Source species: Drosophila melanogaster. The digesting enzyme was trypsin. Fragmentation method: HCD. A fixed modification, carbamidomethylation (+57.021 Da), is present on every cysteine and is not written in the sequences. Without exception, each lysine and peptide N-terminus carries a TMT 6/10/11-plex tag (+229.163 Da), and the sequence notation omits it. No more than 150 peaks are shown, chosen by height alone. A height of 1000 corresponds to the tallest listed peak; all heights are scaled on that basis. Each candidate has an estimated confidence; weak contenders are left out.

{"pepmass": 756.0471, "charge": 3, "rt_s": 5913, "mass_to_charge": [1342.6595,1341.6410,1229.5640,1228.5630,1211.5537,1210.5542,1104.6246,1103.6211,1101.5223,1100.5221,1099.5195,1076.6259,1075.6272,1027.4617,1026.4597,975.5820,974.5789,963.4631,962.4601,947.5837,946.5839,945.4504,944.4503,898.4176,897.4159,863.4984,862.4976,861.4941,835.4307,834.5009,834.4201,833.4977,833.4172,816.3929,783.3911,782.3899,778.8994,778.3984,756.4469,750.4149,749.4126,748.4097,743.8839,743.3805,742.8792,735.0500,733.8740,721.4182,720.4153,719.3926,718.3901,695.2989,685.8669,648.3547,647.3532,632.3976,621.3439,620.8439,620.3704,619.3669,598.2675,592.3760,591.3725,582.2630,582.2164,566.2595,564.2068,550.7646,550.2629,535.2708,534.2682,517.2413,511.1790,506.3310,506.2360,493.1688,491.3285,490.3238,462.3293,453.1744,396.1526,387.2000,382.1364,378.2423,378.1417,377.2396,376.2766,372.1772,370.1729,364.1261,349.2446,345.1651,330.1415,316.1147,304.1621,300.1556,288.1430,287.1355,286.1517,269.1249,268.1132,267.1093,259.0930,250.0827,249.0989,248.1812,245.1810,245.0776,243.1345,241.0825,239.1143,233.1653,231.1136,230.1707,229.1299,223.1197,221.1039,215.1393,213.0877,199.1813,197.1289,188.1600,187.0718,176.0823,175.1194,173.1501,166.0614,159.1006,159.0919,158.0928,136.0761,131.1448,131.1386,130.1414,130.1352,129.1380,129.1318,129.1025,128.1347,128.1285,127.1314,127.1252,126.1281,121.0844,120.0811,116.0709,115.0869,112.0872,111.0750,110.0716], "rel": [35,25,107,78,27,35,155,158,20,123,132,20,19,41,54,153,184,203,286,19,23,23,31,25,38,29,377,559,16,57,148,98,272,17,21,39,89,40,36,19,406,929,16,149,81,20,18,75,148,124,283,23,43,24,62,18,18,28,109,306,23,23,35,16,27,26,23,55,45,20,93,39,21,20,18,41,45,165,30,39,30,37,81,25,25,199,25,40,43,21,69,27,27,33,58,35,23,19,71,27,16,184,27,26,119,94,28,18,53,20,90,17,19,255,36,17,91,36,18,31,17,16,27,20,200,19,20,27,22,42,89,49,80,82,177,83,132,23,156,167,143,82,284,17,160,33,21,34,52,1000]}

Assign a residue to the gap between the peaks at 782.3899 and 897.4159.
A residue mass of 115.0269, that of aspartate (D), matches the observed gap of 115.0260.

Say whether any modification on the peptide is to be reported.
Modified: yes (oxidation on M14).

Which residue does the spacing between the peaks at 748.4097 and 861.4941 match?
The gap amounts to 113.0844; the matching residue is leucine or isoleucine (L/I) at residue mass 113.0841.

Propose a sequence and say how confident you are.
FIEELIEHEDALFM(+15.99)ER
Conf.: confident
Runners-up: none

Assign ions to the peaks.
H immonium 110.07, H immonium M+1 111.08, R-NH3 immonium 112.09, F immonium 120.08, F immonium M+1 121.08, tag reporter 126.13, tag reporter 127.13, tag reporter 127.13, tag reporter 128.13, tag reporter 128.13, tag reporter 129.13, tag reporter 129.14, tag reporter 130.14, tag reporter 130.14, tag reporter 131.14, tag reporter 131.14, y1-NH3 158.09, y1 175.12, internal DA 187.07, internal IE-CO 215.14, intact tag 230.17, internal EH-CO 239.11, internal EE-H2O 241.08, internal IE 243.13, internal ED 245.08, internal EH-H2O 249.10, internal EE 259.09, internal EH 267.11, internal EH M+1 268.11, y2-H2O 286.15, y2-NH3 287.14, internal DAL 300.16, y2 304.16, internal EDA 316.11, a1 349.24, internal HED-H2O 364.13, internal IEE 372.18, b1 377.24, internal EHE-H2O 378.14, b1 M+1 378.24, internal HED 382.14, y3-CH4SO 387.20, internal EHE 396.15, internal HEDA 453.17, a2 462.33, b2 490.32, b2 M+1 491.33, internal EHED 511.18, y4-CH4SO 534.27, y4-CH4SO M+1 535.27, y9-CH4SO^2+ 550.26, y9-CH4SO^2+ M+1 550.76, y9^2+ 582.26, a3 591.37, a3 M+1 592.38, y4 598.27, b3 619.37, b3 M+1 620.37, b8^2+ 620.84, b8^2+ M+1 621.34, y5-CH4SO 647.35, y5-CH4SO M+1 648.35, y6-CH4SO 718.39, y6-CH4SO M+1 719.39, a4 720.42, a4 M+1 721.42, b10-H2O^2+ 733.87, b10^2+ 742.88, b4 748.41, b4 M+1 749.41, b4 M+2 750.41, b11^2+ 778.40, y6 782.39, y6 M+1 783.39, y7-CH4SO 833.42, a5 833.50, y7-CH4SO M+1 834.42, a5 M+1 834.50, y7-CH4SO M+2 835.43, b5 861.49, b5 M+1 862.50, b5 M+2 863.50, y7 897.42, y7 M+1 898.42, a6 946.58, a6 M+1 947.58, y8-CH4SO 962.46, y8-CH4SO M+1 963.46, b6 974.58, b6 M+1 975.58, y8 1026.46, y8 M+1 1027.46, a7 1075.63, a7 M+1 1076.63, y9-CH4SO 1099.52, y9-CH4SO M+1 1100.52, y9-CH4SO M+2 1101.52, b7 1103.62, b7 M+1 1104.62, y10-CH4SO 1228.56, y10-CH4SO M+1 1229.56, y11-CH4SO 1341.64